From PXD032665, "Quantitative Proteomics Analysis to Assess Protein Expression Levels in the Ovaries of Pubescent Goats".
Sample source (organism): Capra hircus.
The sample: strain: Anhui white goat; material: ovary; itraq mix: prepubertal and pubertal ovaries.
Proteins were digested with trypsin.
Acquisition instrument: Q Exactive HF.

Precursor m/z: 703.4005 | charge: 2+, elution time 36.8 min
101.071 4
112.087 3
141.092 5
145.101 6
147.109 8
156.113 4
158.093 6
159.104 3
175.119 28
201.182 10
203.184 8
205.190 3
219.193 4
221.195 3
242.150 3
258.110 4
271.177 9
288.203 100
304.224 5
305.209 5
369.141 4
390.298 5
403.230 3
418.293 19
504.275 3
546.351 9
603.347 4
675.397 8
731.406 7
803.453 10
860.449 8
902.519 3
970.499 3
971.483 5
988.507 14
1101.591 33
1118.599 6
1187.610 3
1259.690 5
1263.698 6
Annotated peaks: 101.07 = Imm-Q; 112.09 = Imm-R-17; 158.09 = y1-17; 175.12 = y1; 258.11 = int. QE; 271.18 = y2-17; 288.20 = y2; 390.30 = a1; 403.23 = y3; 418.29 = b1; 504.28 = y4; 546.35 = b2; 603.35 = y5; 675.40 = b3; 731.41 = y6; 803.45 = b4; 860.45 = y7; 902.52 = b5; 970.50 = y8-18; 971.48 = y8-17; 988.51 = y8; 1118.60 = b7
Top hit: [iTRAQ8plex]-LQEQVTDLR (confidence 99%)
Modifications: an iTRAQ 8-plex tag on the N-terminus; Chemical formula: C53[13C]7H104N17[15N]O20; Monoisotopic mass: 1404.7879 Da; Mass error: -1.1 ppm; Intensity explained: 69%; Bonds covered: 8 of 8; Observed mass: 1404.786 Da